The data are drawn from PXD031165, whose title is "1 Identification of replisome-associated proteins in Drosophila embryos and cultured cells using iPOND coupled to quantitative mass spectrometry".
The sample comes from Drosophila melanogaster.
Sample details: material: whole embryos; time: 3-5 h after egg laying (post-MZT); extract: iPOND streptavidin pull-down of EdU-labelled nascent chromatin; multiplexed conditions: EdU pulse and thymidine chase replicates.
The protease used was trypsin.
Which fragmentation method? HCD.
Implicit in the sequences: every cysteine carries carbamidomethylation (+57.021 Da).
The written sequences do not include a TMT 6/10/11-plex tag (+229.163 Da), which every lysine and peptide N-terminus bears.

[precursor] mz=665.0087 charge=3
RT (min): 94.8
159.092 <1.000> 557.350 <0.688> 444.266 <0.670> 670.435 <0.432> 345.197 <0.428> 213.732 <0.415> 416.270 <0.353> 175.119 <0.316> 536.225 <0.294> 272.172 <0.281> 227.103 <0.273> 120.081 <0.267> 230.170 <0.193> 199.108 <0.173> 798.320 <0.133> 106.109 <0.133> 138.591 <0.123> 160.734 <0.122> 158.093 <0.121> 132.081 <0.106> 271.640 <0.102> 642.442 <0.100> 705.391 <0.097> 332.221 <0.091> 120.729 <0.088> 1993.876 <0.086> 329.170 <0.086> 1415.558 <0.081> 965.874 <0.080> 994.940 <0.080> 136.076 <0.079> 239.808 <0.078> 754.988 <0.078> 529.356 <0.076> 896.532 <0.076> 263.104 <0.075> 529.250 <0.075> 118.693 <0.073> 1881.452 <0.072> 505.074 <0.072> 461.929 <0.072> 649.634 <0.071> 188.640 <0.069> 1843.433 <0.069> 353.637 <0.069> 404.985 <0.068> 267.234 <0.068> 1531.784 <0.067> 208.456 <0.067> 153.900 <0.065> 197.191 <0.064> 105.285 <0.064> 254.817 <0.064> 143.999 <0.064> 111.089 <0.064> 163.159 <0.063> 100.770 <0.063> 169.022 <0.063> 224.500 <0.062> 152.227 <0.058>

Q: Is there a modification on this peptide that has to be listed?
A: No, none.

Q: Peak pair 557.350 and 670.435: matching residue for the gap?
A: Spacing 113.085 -> leucine or isoleucine (L/I), residue mass 113.084.

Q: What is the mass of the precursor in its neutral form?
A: 1992.004 Da, i.e. (m/z − 1.00728) × 3.

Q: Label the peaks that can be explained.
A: y1 +R (175.119), y4 +SCN (536.225), y6 +FD (798.320), b1 +D (345.197), b2 +V (444.266), b3 +L (557.350), b4 +L (670.435), b6 +PE (896.532), y1-NH3 (158.093), a2 (416.270), a3 (529.356), a4 (642.442), int PE-CO (199.108), int PE (227.103), int FD (263.104), immonium F (120.081), immonium W (159.092), whole tag (230.170)

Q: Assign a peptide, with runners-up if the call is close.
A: DVLLPEWIFDSCNR (0.99)